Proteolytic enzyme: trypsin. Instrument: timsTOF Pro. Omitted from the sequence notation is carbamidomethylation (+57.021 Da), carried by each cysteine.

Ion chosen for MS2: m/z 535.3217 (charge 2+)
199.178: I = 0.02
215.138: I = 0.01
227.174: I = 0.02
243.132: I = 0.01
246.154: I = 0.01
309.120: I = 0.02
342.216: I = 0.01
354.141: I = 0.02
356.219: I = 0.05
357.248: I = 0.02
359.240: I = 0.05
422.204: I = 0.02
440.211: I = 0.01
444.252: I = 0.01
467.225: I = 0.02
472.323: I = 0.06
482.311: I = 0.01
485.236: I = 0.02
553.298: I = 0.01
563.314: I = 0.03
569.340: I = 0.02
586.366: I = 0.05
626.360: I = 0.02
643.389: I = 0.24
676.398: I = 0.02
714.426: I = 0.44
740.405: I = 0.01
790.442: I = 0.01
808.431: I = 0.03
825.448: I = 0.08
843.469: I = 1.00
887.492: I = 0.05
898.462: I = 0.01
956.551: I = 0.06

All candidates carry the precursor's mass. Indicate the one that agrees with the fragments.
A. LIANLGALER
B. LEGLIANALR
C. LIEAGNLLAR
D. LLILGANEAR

Option: C; peptide: LIEAGNLLAR. How many b and y ions does each candidate match? 3 for A, 3 for B, 10 for C and 4 for D.

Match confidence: 99%
Fragment annotation: y2 at 246.15, y3 at 359.24, y4 at 472.32, y5 at 586.37, y6 at 643.39, y7 at 714.43, y8 at 843.47, y9 at 956.55, b2 at 227.17, b3 at 356.22, y3-NH3 at 342.22, y5-NH3 at 569.34, y6-NH3 at 626.36, y8-H2O at 825.45, a2 at 199.18, int IE-CO at 215.14, int IE at 243.13
Likely also present: ALPNILTSSR (2+, m/z 536.31): y5 at 563.31, y6 at 676.40, y7 at 790.44, y8 at 887.49